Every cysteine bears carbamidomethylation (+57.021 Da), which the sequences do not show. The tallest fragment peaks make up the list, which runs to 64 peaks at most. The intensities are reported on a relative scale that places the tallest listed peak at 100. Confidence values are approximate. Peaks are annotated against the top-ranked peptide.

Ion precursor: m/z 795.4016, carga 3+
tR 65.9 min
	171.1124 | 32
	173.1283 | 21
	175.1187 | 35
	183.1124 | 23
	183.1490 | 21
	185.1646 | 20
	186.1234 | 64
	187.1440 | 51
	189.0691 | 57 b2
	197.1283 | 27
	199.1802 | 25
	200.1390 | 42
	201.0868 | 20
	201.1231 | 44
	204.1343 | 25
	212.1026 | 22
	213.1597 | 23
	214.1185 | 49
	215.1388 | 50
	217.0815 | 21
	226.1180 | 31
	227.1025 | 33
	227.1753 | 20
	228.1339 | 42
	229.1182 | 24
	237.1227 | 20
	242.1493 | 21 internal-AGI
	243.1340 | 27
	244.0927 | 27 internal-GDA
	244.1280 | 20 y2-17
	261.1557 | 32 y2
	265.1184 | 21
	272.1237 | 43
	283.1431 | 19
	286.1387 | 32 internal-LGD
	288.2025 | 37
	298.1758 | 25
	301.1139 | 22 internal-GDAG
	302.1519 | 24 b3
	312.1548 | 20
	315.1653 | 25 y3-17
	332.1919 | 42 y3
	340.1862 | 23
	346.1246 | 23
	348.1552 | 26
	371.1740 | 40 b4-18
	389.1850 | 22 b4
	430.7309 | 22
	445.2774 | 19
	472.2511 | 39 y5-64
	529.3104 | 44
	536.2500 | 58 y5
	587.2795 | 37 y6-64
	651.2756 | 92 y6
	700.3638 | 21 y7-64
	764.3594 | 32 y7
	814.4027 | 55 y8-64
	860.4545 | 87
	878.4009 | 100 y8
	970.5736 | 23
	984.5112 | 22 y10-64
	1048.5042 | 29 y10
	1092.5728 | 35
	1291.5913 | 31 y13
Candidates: {"GMLSLYTTILGDAGINIDGM(+15.99)ANK": "99%"}
PTMs: oxidation on M20
Chemical formula: C102H170N26O35S2
Calculated mass: 2383.1763 Da
Explained intensity: 41%
Bonds covered: 11 of 22
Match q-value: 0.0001
Protein match: D-3-phosphoglycerate dehydrogenase (pdxB, C7GAG3)
Protein's organism: Roseburia intestinalis
Neutral mass: 2383.183 Da
Order taken from the database: G1-M2, L5-L10, G11-A13, G14-I15, G19-M20, N22-K23

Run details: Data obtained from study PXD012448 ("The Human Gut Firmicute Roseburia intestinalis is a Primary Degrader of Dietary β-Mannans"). The origin of the sample is Roseburia intestinalis L1-82. Sample details: strain: L1-82; genome: PRJNA30005; medium: YCFA with 0.5% glucose; time: mid-exponential phase. Protease used: trypsin. MS2 spectra: HCD, acquired on Q Exactive.